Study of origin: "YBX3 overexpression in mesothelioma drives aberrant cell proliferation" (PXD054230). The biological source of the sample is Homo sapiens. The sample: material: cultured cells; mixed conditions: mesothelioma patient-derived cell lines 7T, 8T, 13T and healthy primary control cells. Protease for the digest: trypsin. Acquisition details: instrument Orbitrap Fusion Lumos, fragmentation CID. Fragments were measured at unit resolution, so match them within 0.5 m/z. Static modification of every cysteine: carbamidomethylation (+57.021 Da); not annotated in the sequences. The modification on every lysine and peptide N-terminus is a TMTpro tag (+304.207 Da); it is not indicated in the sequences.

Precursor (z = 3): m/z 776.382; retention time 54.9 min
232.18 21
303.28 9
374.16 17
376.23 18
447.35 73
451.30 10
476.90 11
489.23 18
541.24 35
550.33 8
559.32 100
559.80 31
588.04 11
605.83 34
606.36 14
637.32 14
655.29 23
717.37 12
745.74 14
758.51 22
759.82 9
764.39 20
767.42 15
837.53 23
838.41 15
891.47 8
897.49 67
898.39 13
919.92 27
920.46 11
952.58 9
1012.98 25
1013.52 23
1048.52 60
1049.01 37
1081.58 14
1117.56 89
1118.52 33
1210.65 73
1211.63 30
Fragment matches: 232.18 -> y2 | 303.28 -> y3 | 374.16 -> y4 | 489.23 -> y5 | 717.37 -> y7 | 891.47 -> y9 | 1117.56 -> y11 | 559.32 -> y11++ | 745.74 -> y14++ | 376.23 -> b1 | 447.35 -> b2 | 837.53 -> b6 | 952.58 -> b7 | 476.90 -> b7++ | 1081.58 -> b8 | 1210.65 -> b9 | 605.83 -> b9++ | 919.92 -> b15++ | 1012.98 -> b17++ | 1048.52 -> b18++ | 550.33 -> y11-H2O++ | 838.41 -> b6 M+1 | 1118.52 -> y11 M+1 | 1211.63 -> b9 M+1
Peptide matches: {"AAPPPVDEEPESSEVDAAGR": "almost certain, 99%"}
Mods: only the fixed ones
Monoisotopic mass: 2326.1249 Da
Bond coverage: 12 of 19
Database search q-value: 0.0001
Organism: Homo sapiens
Neutral mass: 2326.124 Da
Stretches of unproven order: P3-V6, P10-E11, E14-V15, G19-R20